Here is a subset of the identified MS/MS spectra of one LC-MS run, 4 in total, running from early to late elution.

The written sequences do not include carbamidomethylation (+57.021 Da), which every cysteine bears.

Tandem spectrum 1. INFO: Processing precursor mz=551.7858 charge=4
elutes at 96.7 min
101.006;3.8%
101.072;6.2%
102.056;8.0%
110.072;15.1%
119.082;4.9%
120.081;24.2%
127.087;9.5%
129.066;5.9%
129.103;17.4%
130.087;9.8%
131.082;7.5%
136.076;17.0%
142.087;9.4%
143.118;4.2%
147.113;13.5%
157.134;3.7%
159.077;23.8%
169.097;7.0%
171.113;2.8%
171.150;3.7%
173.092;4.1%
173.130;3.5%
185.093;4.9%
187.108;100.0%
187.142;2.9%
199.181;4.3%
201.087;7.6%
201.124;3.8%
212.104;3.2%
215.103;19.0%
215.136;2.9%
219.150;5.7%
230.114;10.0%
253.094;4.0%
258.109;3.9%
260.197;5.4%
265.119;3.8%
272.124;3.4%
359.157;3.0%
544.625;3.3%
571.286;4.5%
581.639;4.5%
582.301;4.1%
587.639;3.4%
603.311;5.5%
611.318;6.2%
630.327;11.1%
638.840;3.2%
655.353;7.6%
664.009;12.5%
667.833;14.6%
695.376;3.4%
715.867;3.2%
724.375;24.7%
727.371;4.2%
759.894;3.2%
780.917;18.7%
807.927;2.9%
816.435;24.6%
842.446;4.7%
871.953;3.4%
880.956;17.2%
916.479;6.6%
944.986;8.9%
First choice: DVTGAEALLERHQEHRTEI (confidence 99%)
Identified fragments:
- 101.072: imm Q
- 102.056: imm E
- 110.072: imm H
- 129.066: internal GA
- 131.082: internal TG-CO
- 159.077: internal TG
- 173.092: internal AE-CO
- 173.130: internal VT-CO
- 187.108: a2
- 201.087: internal AE
- 201.124: internal VT
- 212.104: internal TGA-H2O
- 215.103: b2
- 230.114: internal TGA
- 258.109: internal QE
- 272.124: internal AEA
- 359.157: internal TGAE
- 544.625: y13^3
- 587.639: y14^3
- 603.311: y9^2
- 611.318: y15^3
- 630.327: y16^3
- 655.353: y5
- 664.009: y17^3
- 667.833: y10^2
- 715.867: y11-NH3^2
- 724.375: y11^2
- 780.917: y12^2
- 807.927: y13-NH3^2
- 816.435: y13^2
- 871.953: y14-H2O^2
- 880.956: y14^2
- 916.479: y15^2
- 944.986: y16^2

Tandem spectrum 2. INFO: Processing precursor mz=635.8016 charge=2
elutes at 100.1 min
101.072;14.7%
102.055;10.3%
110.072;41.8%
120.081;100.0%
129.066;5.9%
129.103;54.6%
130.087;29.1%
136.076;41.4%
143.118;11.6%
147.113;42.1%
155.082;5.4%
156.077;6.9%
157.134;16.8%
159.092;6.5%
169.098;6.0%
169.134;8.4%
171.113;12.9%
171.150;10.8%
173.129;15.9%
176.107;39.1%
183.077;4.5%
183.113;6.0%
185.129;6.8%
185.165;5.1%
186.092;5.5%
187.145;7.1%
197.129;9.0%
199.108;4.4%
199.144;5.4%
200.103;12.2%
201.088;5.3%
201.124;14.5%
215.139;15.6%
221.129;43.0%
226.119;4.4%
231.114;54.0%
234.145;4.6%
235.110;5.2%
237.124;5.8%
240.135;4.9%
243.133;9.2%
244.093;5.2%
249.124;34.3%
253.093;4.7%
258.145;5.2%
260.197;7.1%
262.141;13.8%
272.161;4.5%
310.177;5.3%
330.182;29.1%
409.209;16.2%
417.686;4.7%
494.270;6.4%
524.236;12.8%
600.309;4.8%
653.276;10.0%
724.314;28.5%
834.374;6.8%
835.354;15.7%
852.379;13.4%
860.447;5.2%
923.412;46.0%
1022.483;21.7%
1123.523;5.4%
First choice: FTVAQAEDFDK (confidence 99%)
Identified fragments:
- 101.072: imm Q
- 102.055: imm E
- 120.081: imm F
- 129.103: y1-H2O
- 130.087: y1-NH3
- 143.118: internal VA-CO
- 147.113: y1
- 171.113: internal VA
- 173.129: internal TV-CO
- 183.077: internal AE-H2O
- 183.113: internal TV-H2O
- 200.103: internal AQ
- 201.088: internal AE
- 201.124: internal TV
- 221.129: a2
- 231.114: b2-H2O
- 249.124: b2
- 262.141: y2
- 272.161: internal TVA
- 330.182: b3-H2O
- 409.209: y3
- 417.686: y7-H2O^2
- 524.236: y4
- 600.309: b6-H2O
- 653.276: y5
- 724.314: y6
- 834.374: y7-H2O
- 835.354: y7-NH3
- 852.379: y7
- 923.412: y8
- 1022.483: y9
- 1123.523: y10

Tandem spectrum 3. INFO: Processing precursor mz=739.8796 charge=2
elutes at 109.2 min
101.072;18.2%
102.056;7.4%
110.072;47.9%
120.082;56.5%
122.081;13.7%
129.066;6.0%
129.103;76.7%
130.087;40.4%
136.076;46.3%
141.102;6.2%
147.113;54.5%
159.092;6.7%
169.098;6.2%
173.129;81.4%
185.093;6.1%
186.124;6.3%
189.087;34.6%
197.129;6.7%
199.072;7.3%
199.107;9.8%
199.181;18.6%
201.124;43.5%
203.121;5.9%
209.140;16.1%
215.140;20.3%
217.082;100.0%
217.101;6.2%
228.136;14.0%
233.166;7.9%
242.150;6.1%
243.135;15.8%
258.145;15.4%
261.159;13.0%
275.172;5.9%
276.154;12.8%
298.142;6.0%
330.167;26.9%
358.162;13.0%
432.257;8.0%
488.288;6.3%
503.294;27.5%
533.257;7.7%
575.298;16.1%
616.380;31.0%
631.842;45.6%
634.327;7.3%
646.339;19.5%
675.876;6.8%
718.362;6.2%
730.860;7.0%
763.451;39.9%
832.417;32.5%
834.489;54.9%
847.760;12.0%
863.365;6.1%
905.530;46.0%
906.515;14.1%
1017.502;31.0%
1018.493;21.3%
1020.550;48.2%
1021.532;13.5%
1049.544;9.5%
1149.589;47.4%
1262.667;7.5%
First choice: SEIEDAAFLAREK (confidence 99%)
Identified fragments:
- 102.056: imm E
- 120.082: imm F
- 129.103: y1-H2O
- 130.087: y1-NH3
- 147.113: y1
- 189.087: a2
- 199.072: b2-H2O
- 215.140: internal EI-CO
- 217.082: b2
- 233.166: internal FL-CO
- 243.135: internal EI
- 258.145: y2-H2O
- 261.159: internal FL
- 276.154: y2
- 330.167: b3
- 358.162: internal IED
- 432.257: y3
- 503.294: y4
- 575.298: y10^2
- 616.380: y5
- 631.842: y11^2
- 763.451: y6
- 834.489: y7
- 905.530: y8
- 1020.550: y9
- 1149.589: y10
- 1262.667: y11

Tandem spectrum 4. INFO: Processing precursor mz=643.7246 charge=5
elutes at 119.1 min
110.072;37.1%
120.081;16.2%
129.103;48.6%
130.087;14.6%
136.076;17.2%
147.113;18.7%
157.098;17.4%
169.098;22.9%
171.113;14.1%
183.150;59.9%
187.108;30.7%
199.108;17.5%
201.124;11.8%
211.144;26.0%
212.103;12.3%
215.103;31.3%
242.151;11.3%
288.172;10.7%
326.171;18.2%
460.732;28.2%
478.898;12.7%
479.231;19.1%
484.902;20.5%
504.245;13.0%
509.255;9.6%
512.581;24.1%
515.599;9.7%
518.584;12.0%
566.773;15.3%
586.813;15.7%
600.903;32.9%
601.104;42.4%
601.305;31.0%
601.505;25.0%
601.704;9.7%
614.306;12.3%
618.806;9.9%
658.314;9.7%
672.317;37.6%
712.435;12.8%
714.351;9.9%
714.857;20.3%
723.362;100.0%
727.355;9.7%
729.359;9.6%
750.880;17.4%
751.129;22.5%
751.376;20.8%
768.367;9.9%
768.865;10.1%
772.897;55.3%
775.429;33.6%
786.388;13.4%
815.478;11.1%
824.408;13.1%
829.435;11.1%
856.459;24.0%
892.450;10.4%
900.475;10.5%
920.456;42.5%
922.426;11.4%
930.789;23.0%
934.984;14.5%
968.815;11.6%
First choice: VDPLDSTSRIM[Oxidation]DPNIVGSEHYDVARGVQK (confidence 90%)
Identified fragments:
- 110.072: imm H
- 129.103: y1-H2O
- 130.087: y1-NH3
- 136.076: imm Y
- 147.113: y1
- 187.108: a2
- 215.103: b2
- 326.171: internal DPL
- 515.599: y14^3
- 586.813: y10^2
- 600.903: y27^5
- 601.104: y27^5 isotope
- 601.305: y27^5 2nd isotope
- 601.505: y27^5 3rd isotope
- 714.351: y13-H2O^2
- 723.362: y13^2
- 727.355: b20^3
- 772.897: y14^2
- 829.435: y15^2
- 892.450: y24^3
- 930.789: y25^3
- 934.984: y17^2

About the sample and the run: The sample analysed here came from Homo sapiens. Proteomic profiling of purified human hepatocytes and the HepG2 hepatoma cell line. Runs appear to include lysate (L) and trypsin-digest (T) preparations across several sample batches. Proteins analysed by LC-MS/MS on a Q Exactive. The fragments were produced by HCD.